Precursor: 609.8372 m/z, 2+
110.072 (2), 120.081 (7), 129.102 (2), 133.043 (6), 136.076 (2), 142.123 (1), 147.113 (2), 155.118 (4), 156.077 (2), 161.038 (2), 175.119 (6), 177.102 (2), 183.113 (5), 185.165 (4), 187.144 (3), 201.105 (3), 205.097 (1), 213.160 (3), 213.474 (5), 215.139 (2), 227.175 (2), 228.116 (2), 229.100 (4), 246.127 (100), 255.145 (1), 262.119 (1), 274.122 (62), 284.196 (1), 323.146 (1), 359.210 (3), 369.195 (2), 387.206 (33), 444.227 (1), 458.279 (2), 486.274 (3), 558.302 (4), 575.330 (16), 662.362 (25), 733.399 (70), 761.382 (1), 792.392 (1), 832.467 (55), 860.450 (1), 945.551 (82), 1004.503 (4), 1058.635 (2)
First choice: C[Carbamidomethyl]ILVASPGFVR (near certain)
Modified residues: carbamidomethylation on C1 | Elemental formula: C55H91N15O14S | Matched intensity: 90% | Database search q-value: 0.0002 | Source protein: Protein pelota homolog (PELO, Q9BRX2) | Protein positions: 204-214 | Species: Homo sapiens | Order not fixed by the main ion series: P7-V10
Fragment matches: 120.081 (immonium F), 133.043 (a1), 175.119 (y1), 177.102 (int(GF-CO)), 185.165 (int(LV-CO)), 205.097 (int(GF)), 213.160 (int(LV)), 227.175 (int(IL)), 246.127 (a2), 274.122 (b2), 284.196 (int(LVA)), 359.210 (a3), 369.195 (b3-H2O), 387.206 (b3), 458.279 (a4), 486.274 (b4), 558.302 (y5-NH3), 575.330 (y5), 662.362 (y6), 733.399 (y7), 832.467 (y8), 945.551 (y9), 1058.635 (y10)

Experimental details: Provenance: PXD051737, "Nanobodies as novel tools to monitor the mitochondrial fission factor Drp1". Sample source (organism): Homo sapiens. Recorded for this sample: strain: U2OS; material: cell lysate pull-down (bound fraction); extract: nanotrap immunoprecipitation. Proteins were subjected to digestion with trypsin. Mass spectrometer: Q Exactive HF. Processing: isotope clusters collapsed and converted to charge 1; other peaks left as measured.